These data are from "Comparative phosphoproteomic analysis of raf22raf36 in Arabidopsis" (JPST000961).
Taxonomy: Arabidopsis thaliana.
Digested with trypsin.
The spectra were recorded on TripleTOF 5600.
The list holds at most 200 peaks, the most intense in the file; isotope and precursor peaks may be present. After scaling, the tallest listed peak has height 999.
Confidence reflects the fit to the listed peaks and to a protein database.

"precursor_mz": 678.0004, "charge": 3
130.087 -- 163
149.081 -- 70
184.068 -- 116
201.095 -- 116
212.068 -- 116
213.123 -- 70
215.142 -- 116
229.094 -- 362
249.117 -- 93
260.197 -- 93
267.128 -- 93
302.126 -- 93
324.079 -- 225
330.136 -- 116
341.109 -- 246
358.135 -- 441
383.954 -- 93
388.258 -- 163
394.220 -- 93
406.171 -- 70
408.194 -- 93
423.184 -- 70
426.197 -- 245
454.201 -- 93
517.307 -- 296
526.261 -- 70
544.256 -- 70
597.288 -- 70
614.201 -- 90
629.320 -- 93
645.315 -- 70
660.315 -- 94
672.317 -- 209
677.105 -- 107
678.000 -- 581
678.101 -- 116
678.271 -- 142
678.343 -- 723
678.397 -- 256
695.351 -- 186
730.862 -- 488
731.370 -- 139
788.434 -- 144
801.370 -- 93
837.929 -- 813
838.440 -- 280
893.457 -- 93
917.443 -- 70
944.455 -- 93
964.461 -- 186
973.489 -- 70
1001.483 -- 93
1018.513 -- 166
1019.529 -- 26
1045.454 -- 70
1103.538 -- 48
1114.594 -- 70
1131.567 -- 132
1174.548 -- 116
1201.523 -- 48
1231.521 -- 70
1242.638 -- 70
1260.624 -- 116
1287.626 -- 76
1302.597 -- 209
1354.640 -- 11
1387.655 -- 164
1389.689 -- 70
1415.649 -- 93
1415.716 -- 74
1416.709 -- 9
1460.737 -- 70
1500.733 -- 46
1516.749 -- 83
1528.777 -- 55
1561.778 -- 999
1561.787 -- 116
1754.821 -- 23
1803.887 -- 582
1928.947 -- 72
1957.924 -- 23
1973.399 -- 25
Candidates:
1. NNEITAEEITERDEGALK - almost certain, 99%
PTMs: none
Molecular formula: C83H138N24O35
Theoretical neutral mass: 2030.9756 Da
Backbone bonds with an ion: 11 of 17
Peak assignments: {"1561.778": "y14", "837.929": "y15++", "1803.887": "y16", "678.000": "parent+++", "730.862": "y13++", "358.135": "b3", "229.094": "b2", "517.307": "y5", "341.109": "b3-NH3", "672.317": "parent-NH3+++", "695.351": "y12++", "1018.513": "y9", "130.087": "y1-NH3", "388.258": "y4", "788.434": "y7", "731.370": "y13++ M+1", "201.095": "a2", "212.068": "b2-NH3", "330.136": "a3", "1260.624": "y11", "260.197": "y2", "454.201": "b4-NH3", "893.457": "y16-H2O++", "1001.483": "y9-NH3", "1114.594": "y10-NH3", "1242.638": "y11-H2O", "1389.689": "y12", "1460.737": "y13", "1754.821": "b16-H2O"}